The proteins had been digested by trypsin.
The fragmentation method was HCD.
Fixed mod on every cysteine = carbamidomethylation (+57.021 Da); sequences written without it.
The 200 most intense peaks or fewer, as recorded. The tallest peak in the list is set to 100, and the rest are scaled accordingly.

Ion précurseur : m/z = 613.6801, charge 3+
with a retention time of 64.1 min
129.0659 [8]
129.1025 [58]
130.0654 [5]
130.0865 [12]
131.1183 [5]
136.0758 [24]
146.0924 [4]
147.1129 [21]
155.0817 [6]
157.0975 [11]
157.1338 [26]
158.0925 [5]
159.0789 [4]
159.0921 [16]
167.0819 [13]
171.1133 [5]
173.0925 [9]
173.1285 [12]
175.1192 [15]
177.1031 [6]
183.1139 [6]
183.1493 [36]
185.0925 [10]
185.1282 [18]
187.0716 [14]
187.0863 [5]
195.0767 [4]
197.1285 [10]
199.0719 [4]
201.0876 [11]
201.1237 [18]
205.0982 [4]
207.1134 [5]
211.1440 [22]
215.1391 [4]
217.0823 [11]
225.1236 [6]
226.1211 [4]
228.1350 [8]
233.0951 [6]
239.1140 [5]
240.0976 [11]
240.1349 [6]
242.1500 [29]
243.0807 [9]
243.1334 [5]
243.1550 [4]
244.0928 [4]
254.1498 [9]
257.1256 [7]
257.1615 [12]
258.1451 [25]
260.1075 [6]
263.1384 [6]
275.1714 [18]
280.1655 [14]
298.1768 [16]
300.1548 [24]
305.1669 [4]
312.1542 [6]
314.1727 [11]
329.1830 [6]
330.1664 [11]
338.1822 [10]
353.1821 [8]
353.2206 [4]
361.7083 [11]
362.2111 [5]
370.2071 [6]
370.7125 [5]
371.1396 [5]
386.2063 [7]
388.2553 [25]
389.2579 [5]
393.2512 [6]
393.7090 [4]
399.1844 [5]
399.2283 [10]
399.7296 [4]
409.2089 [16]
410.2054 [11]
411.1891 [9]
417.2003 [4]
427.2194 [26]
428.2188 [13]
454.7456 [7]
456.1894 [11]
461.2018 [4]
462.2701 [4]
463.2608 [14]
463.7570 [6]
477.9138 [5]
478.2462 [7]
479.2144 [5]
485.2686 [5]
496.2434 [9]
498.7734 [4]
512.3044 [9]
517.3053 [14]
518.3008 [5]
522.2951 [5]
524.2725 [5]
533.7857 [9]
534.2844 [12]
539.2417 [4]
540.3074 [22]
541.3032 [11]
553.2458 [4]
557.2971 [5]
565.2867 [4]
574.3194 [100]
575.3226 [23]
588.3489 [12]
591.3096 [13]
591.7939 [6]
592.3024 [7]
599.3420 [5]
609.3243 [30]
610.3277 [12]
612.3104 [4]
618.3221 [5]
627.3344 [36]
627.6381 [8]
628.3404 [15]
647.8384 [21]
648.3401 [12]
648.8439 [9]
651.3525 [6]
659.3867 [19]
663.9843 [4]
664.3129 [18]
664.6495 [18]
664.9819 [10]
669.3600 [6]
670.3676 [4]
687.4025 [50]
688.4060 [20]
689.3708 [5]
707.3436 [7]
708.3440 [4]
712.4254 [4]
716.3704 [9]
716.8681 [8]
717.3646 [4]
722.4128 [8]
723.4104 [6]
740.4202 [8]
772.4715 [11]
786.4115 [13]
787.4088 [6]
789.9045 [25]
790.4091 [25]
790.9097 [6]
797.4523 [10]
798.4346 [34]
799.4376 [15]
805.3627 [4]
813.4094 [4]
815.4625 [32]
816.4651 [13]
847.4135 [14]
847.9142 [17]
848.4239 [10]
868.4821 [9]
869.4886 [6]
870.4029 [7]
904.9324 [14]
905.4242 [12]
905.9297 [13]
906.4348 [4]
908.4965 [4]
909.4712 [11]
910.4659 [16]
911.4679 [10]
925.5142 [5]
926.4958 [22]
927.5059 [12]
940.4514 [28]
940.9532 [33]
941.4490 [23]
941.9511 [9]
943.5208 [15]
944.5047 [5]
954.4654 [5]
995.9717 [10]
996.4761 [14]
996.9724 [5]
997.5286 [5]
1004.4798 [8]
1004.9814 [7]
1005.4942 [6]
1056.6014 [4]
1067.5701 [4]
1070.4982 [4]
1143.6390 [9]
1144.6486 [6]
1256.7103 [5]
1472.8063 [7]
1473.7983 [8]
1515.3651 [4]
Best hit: GVPLSELSLQQLGELQK (prob. 0.99)
Chemical formula: C81H139N21O27
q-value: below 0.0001
Neutral mass: 1838.018 Da
Residues the ladder does not order: G1-V2, S5-E6, G13-E14
Assignments: 574.3194: y5+ | 129.1025: a2+ | 687.4025: y6+ | 627.3344: int. PLSELS | 798.4346: y7-NH3+ | 815.4625: y7+ | 427.2194: int. PLSE | 258.1451: y2-NH3+ | 388.2553: y3+ | 300.1548: int. LGE | 575.3226: y5+ 13C | 926.4958: y8-NH3+ | 147.1129: y1+ | 688.4060: y6+ 13C | 275.1714: y2+ | 298.1768: int. PLS | 799.4376: y7-NH3+ 13C | 943.5208: y8+ | 628.3404: int. PLSELS 13C | 280.1655: int. PLS-H2O | 463.2608: y8-H2O++ | 816.4651: y7+ 13C | 428.2188: int. PLSE 13C | 130.0865: y1-NH3+ | 257.1615: y2-H2O+ | 927.5059: y8-NH3+ 13C | 330.1664: int. LSE | 157.0975: b2+ | 399.2283: y7-H2O++ | 797.4523: y7-H2O+ | 1143.6390: y10+ | 254.1498: b3+ | 1473.7983: y13+ 13C | 1472.8063: y13+ | 1144.6486: y10+ 13C | 370.2071: int. LQQ | 329.1830: int. SLQ | 312.1542: int. LSE-H2O | 389.2579: y3+ 13C | 1256.7103: y11+ | 925.5142: y8-H2O+ | 557.2971: y5-NH3+ | 399.7296: y7-H2O++ 13C | 1056.6014: y9+ | 417.2003: int. SELS